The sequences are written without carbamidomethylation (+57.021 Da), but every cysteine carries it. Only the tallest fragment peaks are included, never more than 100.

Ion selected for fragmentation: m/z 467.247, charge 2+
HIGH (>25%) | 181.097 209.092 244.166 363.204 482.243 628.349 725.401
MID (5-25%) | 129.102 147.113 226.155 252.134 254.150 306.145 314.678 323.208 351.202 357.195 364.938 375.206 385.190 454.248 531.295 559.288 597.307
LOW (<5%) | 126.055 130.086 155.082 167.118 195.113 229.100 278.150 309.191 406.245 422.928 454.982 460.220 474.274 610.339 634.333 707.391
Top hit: [Gln->pyro-Glu]-QPPPGVMPK (prob. 0.99)
Modifications: cyclisation to pyroglutamate on the N-terminus
Monoisotopic mass: 932.4790 Da
Intensity explained: 91%
Bond coverage: 7 of 8
Protein's organism: Homo sapiens
Order not shown by the fragments: Q1-P2
Explained peaks: 129.102 -> y1-H2O | 130.086 -> y1-NH3 | 147.113 -> y1 | 155.082 -> PG internal | 167.118 -> PP-CO internal | 181.097 -> a2 | 195.113 -> PP internal | 209.092 -> b2 | 226.155 -> y2-H2O | 229.100 -> MP internal | 244.166 -> y2 | 252.134 -> PPG internal | 254.150 -> PGV internal | 278.150 -> a3 | 306.145 -> b3 | 314.678 -> y6++ | 351.202 -> PPGV internal | 357.195 -> y3-H2O | 363.204 -> y7++ | 375.206 -> y3 | 385.190 -> b4-H2O | 460.220 -> b5 | 474.274 -> y4 | 482.243 -> PPGVM internal | 531.295 -> y5 | 559.288 -> b6 | 628.349 -> y6 | 725.401 -> y7

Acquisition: This sample is of Homo sapiens origin. Proteins were subjected to digestion with trypsin. Dissociation method: HCD.